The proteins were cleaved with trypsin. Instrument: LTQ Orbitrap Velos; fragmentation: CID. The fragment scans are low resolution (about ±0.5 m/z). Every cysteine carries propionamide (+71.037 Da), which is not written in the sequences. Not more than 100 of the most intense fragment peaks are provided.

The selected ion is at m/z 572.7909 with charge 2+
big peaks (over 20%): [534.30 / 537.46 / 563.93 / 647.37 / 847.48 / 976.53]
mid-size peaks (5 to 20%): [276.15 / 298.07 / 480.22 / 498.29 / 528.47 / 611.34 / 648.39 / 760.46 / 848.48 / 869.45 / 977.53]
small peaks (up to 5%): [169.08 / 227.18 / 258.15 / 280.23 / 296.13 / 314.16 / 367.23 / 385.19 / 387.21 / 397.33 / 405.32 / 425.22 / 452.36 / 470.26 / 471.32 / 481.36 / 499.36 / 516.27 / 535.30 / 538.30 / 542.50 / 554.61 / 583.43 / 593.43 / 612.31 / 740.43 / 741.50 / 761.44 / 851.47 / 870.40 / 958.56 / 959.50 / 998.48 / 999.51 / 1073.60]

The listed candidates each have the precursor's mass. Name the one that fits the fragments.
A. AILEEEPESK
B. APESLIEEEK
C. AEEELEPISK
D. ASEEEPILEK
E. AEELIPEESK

APESLIEEEK, labeled B. b and y ions that find a matching peak: 5 for A, 17 for B, 3 for C, 5 for D and 3 for E.

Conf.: 0.99
Fragment matches:
| m/z | ion |
|---|---|
| 258.15 | y2-H2O |
| 276.15 | y2 |
| 298.07 | b3 |
| 367.23 | b4-H2O |
| 385.19 | b4 |
| 387.21 | y3-H2O |
| 405.32 | y3 |
| 470.26 | a5 |
| 498.29 | b5 |
| 499.36 | b5 isotope |
| 516.27 | y4-H2O |
| 534.30 | y4 |
| 535.30 | y4 isotope |
| 537.46 | y9++ |
| 563.93 | precursor-H2O++ |
| 593.43 | b6-H2O |
| 611.34 | b6 |
| 612.31 | b6 isotope |
| 647.37 | y5 |
| 648.39 | y5 isotope |
| 740.43 | b7 |
| 741.50 | b7 isotope |
| 760.46 | y6 |
| 761.44 | y6 isotope |
| 847.48 | y7 |
| 848.48 | y7 isotope |
| 851.47 | b8-H2O |
| 869.45 | b8 |
| 870.40 | b8 isotope |
| 958.56 | y8-H2O |
| 976.53 | y8 |
| 977.53 | y8 isotope |
| 998.48 | b9 |
| 999.51 | b9 isotope |